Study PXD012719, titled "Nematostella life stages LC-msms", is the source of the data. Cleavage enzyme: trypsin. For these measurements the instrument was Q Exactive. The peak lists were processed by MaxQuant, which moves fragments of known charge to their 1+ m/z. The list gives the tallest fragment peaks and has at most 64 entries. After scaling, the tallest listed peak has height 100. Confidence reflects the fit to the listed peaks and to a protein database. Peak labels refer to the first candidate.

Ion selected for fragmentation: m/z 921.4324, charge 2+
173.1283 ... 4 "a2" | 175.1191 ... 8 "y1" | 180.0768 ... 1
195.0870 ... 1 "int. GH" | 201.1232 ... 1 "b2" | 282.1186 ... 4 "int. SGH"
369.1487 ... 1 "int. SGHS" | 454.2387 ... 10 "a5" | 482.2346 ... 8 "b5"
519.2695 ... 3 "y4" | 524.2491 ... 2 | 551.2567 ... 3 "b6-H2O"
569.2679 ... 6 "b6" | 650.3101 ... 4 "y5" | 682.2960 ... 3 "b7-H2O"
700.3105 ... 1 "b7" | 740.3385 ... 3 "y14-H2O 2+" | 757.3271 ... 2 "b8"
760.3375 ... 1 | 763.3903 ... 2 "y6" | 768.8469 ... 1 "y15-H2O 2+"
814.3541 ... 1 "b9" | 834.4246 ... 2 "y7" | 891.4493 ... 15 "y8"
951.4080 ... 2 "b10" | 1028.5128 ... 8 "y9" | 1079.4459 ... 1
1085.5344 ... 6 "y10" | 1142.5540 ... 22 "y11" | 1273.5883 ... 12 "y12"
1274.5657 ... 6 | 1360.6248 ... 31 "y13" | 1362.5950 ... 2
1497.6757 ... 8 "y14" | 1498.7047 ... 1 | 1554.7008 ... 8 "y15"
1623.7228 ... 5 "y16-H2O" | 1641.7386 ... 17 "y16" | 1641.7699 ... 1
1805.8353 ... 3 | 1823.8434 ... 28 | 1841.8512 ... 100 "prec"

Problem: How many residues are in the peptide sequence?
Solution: Peptide length = 18 residues.

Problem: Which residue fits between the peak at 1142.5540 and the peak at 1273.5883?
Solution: That is a gap of 131.0343, so it matches methionine (M) (residue mass 131.0405).

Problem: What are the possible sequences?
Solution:
  SISGHSMGGHGALMC[Carbamidomethyl]ALR	very high

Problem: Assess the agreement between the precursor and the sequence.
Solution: The mass error is +0.4 ppm, as the calculated m/z is 921.4320.

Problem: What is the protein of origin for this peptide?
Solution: S-formylglutathione hydrolase (NEMVEDRAFT_v1g243067, A7S5U3), residues 144 to 161.